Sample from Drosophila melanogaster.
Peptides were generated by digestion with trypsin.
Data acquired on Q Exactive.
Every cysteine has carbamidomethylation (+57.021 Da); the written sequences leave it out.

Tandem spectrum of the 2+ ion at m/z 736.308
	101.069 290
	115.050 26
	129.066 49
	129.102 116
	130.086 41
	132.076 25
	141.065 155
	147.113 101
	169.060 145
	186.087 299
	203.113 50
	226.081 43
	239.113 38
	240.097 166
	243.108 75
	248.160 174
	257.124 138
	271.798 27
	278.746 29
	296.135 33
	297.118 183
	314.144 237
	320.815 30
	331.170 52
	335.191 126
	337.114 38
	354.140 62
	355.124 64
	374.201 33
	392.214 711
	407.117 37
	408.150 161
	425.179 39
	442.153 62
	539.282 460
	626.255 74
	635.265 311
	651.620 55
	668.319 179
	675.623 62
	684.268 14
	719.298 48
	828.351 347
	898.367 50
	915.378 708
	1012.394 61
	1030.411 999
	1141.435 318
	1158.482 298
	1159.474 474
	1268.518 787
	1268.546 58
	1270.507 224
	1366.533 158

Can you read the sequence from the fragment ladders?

The precursor at m/z 736.308 with charge 2+ has a neutral mass of 1470.601 Da.

Beginning at water plus a proton (19.018), read the y ions from the C-terminus:
y1 147.113: +128.095 = K
y2 248.160: +101.047 = T
y3 335.191: +87.031 = S
y4 392.214: +57.023 = G
y5 539.282: +147.068 = F
y6 668.319: +129.037 = E
y7 828.351: +160.032 = C(+57.02)
y8 915.378: +87.027 = S
y9 1030.411: +115.033 = D
y10 1158.482: +128.071 = Q
The gap from the last y ion to the whole peptide (MH+) is 313.13, which corresponds to residues left unassigned

From a start of one proton (1.007), the b ions read from the N-terminal end:
b2 186.087: +185.080 = a gap that fits A + N, or G + Q (order open)
b3 314.144: +128.057 = Q

So far the sequence reads <185.080>QQDSCEFGSTK, with masses in place of the unread parts.

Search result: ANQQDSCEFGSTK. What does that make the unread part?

The gap of 185.080 is AN, calculated 185.080.
The peptide's calculated mass is 1470.605 Da.

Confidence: 99%
Annotation: 129.102 y1-H2O, 130.086 y1-NH3, 147.113 y1, 169.060 b2-NH3, 186.087 b2, 243.108 int(NQ), 248.160 y2, 257.124 int(QQ), 296.135 b3-H2O, 297.118 b3-NH3, 314.144 b3, 335.191 y3, 374.201 y4-H2O, 392.214 y4, 425.179 b4-NH3, 539.282 y5, 626.255 b6-H2O, 668.319 y6, 828.351 y7, 898.367 y8-NH3, 915.378 y8, 1012.394 y9-H2O, 1030.411 y9, 1141.435 y10-NH3, 1158.482 y10, 1268.518 y11-H2O